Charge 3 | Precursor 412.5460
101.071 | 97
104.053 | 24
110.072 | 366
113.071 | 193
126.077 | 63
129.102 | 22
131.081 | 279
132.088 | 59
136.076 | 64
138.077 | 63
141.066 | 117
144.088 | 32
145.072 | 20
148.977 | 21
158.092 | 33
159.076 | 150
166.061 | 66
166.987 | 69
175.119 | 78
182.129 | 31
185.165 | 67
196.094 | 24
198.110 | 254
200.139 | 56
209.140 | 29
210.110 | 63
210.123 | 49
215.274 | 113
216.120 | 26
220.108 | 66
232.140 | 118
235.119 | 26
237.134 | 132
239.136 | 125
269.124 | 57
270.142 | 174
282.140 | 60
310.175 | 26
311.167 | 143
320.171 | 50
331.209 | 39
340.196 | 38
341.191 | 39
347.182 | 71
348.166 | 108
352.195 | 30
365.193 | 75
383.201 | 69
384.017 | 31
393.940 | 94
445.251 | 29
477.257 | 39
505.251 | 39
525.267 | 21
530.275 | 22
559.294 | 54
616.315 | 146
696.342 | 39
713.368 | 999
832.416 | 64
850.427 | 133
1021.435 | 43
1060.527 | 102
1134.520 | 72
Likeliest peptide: GTQVHPGNNVGR
Estimated confidence: 0.99
Calculated mass: 1234.6167 Da | Mass error: -0.4 ppm | Cleavages seen: 9 of 11 | Protein: Large ribosomal subunit protein bL27 (rpmA, P74267) | Residues: 42-53 | Organism: Synechocystis sp. | Measured neutral mass: 1234.616 Da | Residues the ladder does not order: G1-T2, Q3-V4
Fragment assignments: {"101.07": "Imm-Q", "110.07": "Imm-H", "131.08": "a2", "141.07": "b2-18", "158.09": "y1-17", "159.08": "b2", "175.12": "y1", "209.14": "int VH-28", "232.14": "y2", "235.12": "int HP", "237.13": "int VH", "269.12": "b3-18", "331.21": "y3", "365.19": "int QVH", "445.25": "y4", "505.25": "b5-18", "559.29": "y5", "616.32": "y6", "696.34": "y7-17", "713.37": "y7", "850.43": "y8", "1060.53": "y10-17"}

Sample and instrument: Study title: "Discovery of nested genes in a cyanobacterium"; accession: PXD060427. organism=Synechocystis sp. PCC 6803. The study combined ribosome profiling and deep proteomics to identify nested genes in the cyanobacterium Synechocystis sp. PCC 6803. FLAG-tagged proteins, including nested-gene products and their host-gene products, with sfGFP-FLAG as control, were expressed from a rhamnose-inducible plasmid and subjected to anti-FLAG co-immunoprecipitation in triplicate. Experimental condition: strain: PCC 6803 wild type; material: cells; genotype: wild type carrying rhamnose-inducible FLAG-tagged protein plasmid; medium: CD medium, high-density cultivation; time: 24 h after rhamnose induction; extract: anti-FLAG co-immunoprecipitation eluate. The proteins were cleaved with trypsin. The instrument used was Q Exactive HF. Fragments with a clear isotope pattern were recalculated as singly charged ions.